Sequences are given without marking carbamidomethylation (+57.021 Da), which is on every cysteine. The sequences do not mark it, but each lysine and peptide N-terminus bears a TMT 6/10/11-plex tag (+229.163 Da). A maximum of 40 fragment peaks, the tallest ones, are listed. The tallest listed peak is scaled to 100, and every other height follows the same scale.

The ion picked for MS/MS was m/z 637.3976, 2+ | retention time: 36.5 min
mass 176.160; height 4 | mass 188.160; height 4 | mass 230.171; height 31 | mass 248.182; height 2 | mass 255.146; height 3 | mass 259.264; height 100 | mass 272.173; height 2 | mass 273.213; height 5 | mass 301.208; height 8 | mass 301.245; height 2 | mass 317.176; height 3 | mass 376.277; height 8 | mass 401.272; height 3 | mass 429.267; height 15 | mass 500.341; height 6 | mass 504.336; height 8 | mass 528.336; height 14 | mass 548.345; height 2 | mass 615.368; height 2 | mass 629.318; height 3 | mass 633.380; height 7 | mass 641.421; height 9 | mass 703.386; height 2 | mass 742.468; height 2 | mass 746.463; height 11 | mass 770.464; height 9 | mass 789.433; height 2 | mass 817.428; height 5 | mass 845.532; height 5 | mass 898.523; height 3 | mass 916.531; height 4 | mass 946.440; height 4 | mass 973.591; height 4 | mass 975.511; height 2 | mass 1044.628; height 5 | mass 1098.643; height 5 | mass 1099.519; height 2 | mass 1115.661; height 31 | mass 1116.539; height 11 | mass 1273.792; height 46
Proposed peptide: AQVLEQK - confident
Monoisotopic mass: 1272.7807 Da
Mass error: -0.1 ppm
Matched intensity: 50%
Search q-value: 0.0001
From protein: Glycine--tRNA ligase beta subunit (glyS, P54381)
Location: 555-561
Fragment annotation:
p: 1273.792
intact tag: 230.171
b2: 429.267
b3: 528.336
y4: 746.463
b5: 770.464
b4: 641.421
y1: 376.277
b1: 301.208
y2: 504.336
y3: 633.380
a3: 500.341
a1: 273.213
y5: 845.532
y6: 973.591
a2: 401.272
b6: 898.523
a5: 742.468
y3-H2O: 615.368
Likely interfering peptide: VSTEGNWPR (2+), giving y2 272.173, y5 629.318, b5 703.386, b6 817.428, y8 946.440

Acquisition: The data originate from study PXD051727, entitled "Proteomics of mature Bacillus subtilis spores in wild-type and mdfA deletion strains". The analysed material came from Bacillus subtilis PY79. Recorded for this sample: strain: PY79; material: mature spores; extract: high pH reversed-phase peptide fraction; fraction: 4. Digest: trypsin. Acquisition instrument: Orbitrap Fusion.